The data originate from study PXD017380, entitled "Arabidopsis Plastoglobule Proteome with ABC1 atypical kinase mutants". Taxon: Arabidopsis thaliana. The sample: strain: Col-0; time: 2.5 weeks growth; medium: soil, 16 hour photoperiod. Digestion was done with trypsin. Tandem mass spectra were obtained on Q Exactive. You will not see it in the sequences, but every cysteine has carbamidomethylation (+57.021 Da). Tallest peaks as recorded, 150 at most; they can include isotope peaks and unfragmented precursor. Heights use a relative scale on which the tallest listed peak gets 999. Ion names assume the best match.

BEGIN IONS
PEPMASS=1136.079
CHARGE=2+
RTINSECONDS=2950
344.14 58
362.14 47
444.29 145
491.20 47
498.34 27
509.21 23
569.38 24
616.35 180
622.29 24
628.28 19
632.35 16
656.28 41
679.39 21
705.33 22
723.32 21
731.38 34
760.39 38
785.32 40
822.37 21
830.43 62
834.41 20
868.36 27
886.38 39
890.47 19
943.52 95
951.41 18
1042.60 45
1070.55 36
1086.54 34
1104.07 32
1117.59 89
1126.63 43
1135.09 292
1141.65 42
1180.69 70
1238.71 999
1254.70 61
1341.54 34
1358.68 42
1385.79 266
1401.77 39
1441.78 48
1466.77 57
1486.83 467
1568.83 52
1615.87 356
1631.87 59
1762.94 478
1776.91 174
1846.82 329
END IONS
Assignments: {"344.14": "b(3)-H2O", "362.14": "b(3)", "444.29": "y(4)", "491.20": "b(4)-H2O", "509.21": "b(4)", "616.35": "y(6)", "628.28": "a(5)", "656.28": "b(5)", "731.38": "y(7)", "785.32": "b(6)", "822.37": "b(7)-CH4SO", "830.43": "y(8)", "868.36": "b(7)-H2O", "886.38": "b(7)", "943.52": "y(9)", "1042.60": "y(10)", "1104.07": "p-CH4SO++", "1141.65": "y(11)", "1238.71": "y(12)", "1385.79": "y(13)", "1486.83": "y(14)", "1615.87": "y(15)", "1762.94": "y(16)"}
Top hit: M(ox)P(ox)TFFETFPVVLVDGDGIVR
ID confidence: 75%